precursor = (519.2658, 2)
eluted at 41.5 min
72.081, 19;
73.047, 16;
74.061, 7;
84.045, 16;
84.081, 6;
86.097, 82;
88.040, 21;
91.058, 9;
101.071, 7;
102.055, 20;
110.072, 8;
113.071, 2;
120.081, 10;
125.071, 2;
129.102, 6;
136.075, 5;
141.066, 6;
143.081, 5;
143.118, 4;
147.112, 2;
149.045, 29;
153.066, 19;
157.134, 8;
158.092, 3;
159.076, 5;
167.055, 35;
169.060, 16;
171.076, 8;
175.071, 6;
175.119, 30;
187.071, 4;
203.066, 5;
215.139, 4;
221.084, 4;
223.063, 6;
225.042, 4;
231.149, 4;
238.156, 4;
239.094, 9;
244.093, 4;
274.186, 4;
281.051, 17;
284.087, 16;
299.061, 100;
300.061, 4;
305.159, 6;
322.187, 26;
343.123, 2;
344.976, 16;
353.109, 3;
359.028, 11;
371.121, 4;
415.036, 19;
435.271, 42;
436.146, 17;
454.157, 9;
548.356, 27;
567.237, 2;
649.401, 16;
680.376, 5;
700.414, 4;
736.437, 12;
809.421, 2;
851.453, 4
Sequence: EGDSTILFR (near certain, 99%)
Elemental formula: C45H72N12O16 | Error: -1.8 ppm | Intensity explained: 44% | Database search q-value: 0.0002 | Neutral mass: 1036.517 Da
What each peak is: 74.061 T immonium, 84.045 E-H2O immonium, 86.097 L/I immonium, 88.040 D immonium, 102.055 a1, 120.081 F immonium, 158.092 y1-NH3, 159.076 a2, 169.060 b2-H2O, 175.119 y1, 187.071 b2, 284.087 b3-H2O, 305.159 y2-NH3, 322.187 y2, 371.121 b4-H2O, 435.271 y3, 548.356 y4, 649.401 y5, 736.437 y6, 851.453 y7

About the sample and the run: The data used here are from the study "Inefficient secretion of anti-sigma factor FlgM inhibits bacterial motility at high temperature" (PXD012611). The sample derives from Escherichia coli. Sample conditions: run type: fraction series; material: cells; pool: peptides of all growth temperatures (37°C and 42°C); extract: high pH reversed-phase peptide fraction. The protein sample was treated with trypsin for digestion. These spectra were measured on Q Exactive.